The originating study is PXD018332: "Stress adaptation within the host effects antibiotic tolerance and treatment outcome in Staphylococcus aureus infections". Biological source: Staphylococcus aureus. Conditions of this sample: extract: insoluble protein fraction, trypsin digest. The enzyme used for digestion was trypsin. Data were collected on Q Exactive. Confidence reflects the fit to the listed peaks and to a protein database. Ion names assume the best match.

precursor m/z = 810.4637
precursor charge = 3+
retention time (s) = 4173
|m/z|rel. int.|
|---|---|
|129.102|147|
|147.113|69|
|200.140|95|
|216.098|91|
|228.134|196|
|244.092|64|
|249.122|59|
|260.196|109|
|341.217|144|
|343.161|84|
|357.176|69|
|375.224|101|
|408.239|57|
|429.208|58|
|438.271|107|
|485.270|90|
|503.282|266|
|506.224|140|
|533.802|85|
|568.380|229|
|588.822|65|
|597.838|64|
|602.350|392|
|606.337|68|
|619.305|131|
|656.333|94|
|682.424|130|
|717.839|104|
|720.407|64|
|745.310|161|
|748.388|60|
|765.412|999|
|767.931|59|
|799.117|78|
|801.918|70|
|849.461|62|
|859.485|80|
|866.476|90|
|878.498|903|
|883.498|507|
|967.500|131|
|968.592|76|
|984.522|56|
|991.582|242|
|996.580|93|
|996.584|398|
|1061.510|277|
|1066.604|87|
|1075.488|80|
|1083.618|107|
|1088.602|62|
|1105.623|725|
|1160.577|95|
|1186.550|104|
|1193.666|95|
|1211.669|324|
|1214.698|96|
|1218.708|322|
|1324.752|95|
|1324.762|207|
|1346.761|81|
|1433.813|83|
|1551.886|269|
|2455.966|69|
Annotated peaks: 129.10 is y1-H2O; 147.11 is y1; 200.14 is IN-CO internal; 216.10 is SQ internal; 228.13 is IN internal; 244.09 is QD internal; 260.20 is y2; 341.22 is INI internal; 343.16 is VQD internal; 357.18 is QDI internal; 375.22 is y3; 429.21 is NINS internal; 438.27 is b4-NH3; 485.27 is y4-H2O; 503.28 is y4; 506.22 is YVQD internal; 533.80 is b10-NH3++; 568.38 is b5; 602.35 is y5; 606.34 is b11++; 682.42 is b6; 748.39 is y6-NH3; 765.41 is y6; 767.93 is b14-NH3++; 866.48 is b8-NH3; 878.50 is y7; 883.50 is b8; 968.59 is a9; 991.58 is y8; 996.58 is b9; 1083.62 is b10; 1088.60 is y9-NH3; 1105.62 is y9; 1193.67 is b11-H2O; 1211.67 is b11; 1218.71 is y10; 1324.76 is b12; 1346.76 is y11; 1551.89 is b14
First choice: KVININSNISQLNLLYVQDIK
Estimated confidence: 0.99
Modifications: none; Calculated mass: 2428.3690 Da; Share of listed intensity explained: 78%; Backbone bonds with an ion: 15 of 20; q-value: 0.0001; Precursor neutral mass: 2428.369 Da